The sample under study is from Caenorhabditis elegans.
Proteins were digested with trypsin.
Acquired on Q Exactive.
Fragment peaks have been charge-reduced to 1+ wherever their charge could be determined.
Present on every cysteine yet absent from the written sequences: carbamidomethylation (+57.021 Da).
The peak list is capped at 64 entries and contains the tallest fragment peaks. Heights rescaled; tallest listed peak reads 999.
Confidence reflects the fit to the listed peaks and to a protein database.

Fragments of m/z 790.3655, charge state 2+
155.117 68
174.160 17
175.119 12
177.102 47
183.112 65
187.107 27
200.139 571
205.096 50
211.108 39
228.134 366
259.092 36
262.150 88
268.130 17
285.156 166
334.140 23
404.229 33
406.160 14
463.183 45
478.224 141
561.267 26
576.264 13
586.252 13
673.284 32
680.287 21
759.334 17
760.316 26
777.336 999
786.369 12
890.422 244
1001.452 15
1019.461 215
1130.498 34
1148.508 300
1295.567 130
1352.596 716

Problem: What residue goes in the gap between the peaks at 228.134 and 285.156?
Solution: Between the peaks lies a gap of 57.022, matching glycine (G), for which the residue mass is 57.021.

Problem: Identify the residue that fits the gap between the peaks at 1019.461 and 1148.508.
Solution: The separation is 129.047, consistent with glutamate (E) at residue mass 129.043.

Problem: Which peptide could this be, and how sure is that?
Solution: NIGFEELPSDSESR, 0.99

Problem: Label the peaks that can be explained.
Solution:
175.119,y1
177.102,internal GF-CO
200.139,a2
205.096,internal GF
211.108,b2-NH3
228.134,b2
259.092,internal EE
262.150,y2
268.130,b3-NH3
285.156,b3
334.140,internal GFE
406.160,internal FEE
463.183,internal GFEE
478.224,y4
561.267,b5
673.284,b6-NH3
680.287,y6
759.334,y7-H2O
760.316,y7-NH3
777.336,y7
786.369,b7-NH3
890.422,y8
1001.452,y9-H2O
1019.461,y9
1130.498,y10-H2O
1148.508,y10
1295.567,y11
1352.596,y12

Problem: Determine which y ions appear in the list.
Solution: y1, y2, y4, y6, y7, y8, y9, y10, y11 and y12.

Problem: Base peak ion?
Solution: What appears at m/z 777.336 is y7, namely the last 7 residues (PSDSESR), charge 1+.

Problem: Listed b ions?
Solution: b2, b3 and b5.